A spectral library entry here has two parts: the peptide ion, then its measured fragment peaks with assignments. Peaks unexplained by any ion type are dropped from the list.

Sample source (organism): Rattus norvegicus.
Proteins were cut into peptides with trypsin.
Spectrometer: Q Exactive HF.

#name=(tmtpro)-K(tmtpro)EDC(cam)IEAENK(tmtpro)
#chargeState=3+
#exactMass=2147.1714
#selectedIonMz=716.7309
305.214 141 [tag ion]
451.320 132 [y1]
565.363 160 [y2]
694.406 117 [y3]
765.443 213 [y4]
894.485 186 [y5]
981.582 260 [b3]
1113.623 70 [a4]
1141.617 206 [b4]
1167.600 143 [y7]
1226.705 107 [a5]
1254.701 116 [b5]
1383.744 335 [b6]
1454.782 148 [b7]
1583.822 162 [b8]
1697.864 86 [b9]
2148.179 1000 [precursor]
Conf.: very high, 99%

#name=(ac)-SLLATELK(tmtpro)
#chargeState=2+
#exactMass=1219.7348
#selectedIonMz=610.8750
155.082 47 [int. AT-H2O]
173.092 85 [int. AT]
199.180 799 [int. LL-CO]
203.103 48 [int. TE-CO]
213.087 50 [int. TE-H2O]
215.139 76 [a2]
227.175 565 [int. LL]
231.098 109 [int. TE]
243.134 180 [b2]
284.124 170 [int. ATE-H2O]
302.135 79 [int. ATE]
305.214 74 [tag ion]
356.218 210 [b3]
415.219 46 [int. LATE]
427.255 39 [b4]
451.320 1000 [y1]
564.404 792 [y2]
675.436 106 [y3-H2O]
693.447 450 [y3]
794.494 521 [y4]
847.520 94 [y5-H2O]
865.531 351 [y5]
Conf.: very high, 99%

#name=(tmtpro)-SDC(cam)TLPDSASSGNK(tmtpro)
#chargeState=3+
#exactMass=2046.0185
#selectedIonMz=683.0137
282.108 215 [int. PDS-H2O]
300.119 197 [int. PDS]
305.214 369 [tag ion]
451.320 257 [y1]
507.273 159 [b2]
565.362 156 [y2]
622.384 354 [y3]
667.304 188 [b3]
677.342 116 [precursor-NH3 3+]
709.416 304 [y4]
740.356 134 [a4]
750.341 316 [b4-H2O]
768.351 788 [b4]
796.448 376 [y5]
853.440 259 [a5]
863.424 142 [b5-H2O]
881.435 1000 [b5]
1166.597 247 [y9]
Conf.: very high, 99%